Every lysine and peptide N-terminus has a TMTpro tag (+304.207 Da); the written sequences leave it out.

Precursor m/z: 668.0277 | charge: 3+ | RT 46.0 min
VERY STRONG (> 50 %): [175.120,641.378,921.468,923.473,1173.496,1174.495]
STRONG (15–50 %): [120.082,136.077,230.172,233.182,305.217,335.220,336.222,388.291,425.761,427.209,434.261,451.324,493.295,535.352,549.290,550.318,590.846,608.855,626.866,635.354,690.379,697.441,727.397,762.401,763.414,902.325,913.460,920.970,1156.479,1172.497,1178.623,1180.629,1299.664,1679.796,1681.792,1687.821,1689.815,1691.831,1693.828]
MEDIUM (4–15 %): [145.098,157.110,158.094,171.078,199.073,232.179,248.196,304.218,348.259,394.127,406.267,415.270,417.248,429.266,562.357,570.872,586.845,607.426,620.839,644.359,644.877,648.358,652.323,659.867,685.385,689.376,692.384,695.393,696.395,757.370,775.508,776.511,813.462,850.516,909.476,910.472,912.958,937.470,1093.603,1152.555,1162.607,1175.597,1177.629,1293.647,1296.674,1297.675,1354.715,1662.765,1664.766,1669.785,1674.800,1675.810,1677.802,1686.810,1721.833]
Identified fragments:
175.120 y1 +R
607.426 y2 +K
304.218 y2(2+)
850.516 y4 +NE
425.761 y4(2+)
1093.603 y6 +QD
620.839 y7(2+) +F
1354.715 y8 +N
727.397 y9(2+) +V
434.261 b1 +E
549.290 b2 +D
648.358 b3 +V
762.401 b4 +N
909.476 b5 +F
1152.555 b7 +QD
157.110 y1-H2O
158.094 y1-NH3
417.248 y4-NH3(2+)
406.267 a1
120.082 imm(F)
305.217 whole tag
910.472 b5+i
Call: EDVNFQDNEKR, probability 99%
Modifications: only the fixed ones
Elemental formula: C73[13C]14H138N20[15N]4O29
Calculated monoisotopic mass: 2001.0413 Da
Matched intensity: 22%
Cleavages seen: 8 of 10
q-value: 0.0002
Protein's organism: Mus musculus
Precursor neutral mass: 2001.061 Da

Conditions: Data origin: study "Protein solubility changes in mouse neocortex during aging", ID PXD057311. Source species: Mus musculus. Conditions of this sample: run type: fraction series; material: neocortex; fraction: basic pH fraction 42. The peptides result from digestion with trypsin. These are HCD spectra acquired on Orbitrap Exploris 480.